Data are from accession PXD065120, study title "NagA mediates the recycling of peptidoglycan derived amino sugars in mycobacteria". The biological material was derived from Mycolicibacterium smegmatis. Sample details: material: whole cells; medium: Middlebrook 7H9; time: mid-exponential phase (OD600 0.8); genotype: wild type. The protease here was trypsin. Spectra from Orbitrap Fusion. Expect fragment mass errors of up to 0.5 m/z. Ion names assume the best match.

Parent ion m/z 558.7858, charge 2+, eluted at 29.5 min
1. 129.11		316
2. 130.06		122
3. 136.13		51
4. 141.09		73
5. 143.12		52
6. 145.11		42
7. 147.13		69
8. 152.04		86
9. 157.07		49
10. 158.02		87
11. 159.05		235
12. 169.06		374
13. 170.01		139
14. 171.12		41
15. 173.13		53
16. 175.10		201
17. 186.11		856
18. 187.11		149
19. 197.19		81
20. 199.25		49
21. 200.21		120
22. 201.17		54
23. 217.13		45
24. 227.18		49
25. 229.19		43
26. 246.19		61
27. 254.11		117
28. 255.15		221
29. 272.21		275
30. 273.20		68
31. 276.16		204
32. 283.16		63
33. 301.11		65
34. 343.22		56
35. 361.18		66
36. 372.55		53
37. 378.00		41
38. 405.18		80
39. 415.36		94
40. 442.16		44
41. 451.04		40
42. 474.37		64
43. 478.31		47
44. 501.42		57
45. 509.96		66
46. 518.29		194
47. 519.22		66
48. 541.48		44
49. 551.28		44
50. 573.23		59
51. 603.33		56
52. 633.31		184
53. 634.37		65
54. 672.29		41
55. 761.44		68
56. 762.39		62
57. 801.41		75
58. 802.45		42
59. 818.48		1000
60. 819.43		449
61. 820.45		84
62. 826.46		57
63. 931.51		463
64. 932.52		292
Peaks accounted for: 175.10: y(1), 276.16: y(2), 405.18: y(3), 518.29: y(4), 633.31: y(5), 761.44: y(6), 818.48: y(7), 931.51: y(8), 186.11: b(2), 157.07: y(1)-H2O, 801.41: y(7)-NH3, 169.06: b(2)-NH3, 158.02: a(2) or y(1)-NH3, 519.22: y(4) isotope, 634.37: y(5) isotope, 802.45: y(7)-NH3 isotope, 819.43: y(7) isotope, 932.52: y(8) isotope
Best candidate: GQIGQDLETR
P(correct): 0.99
PTMs: none | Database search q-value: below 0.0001 | Precursor neutral mass: 1115.557 Da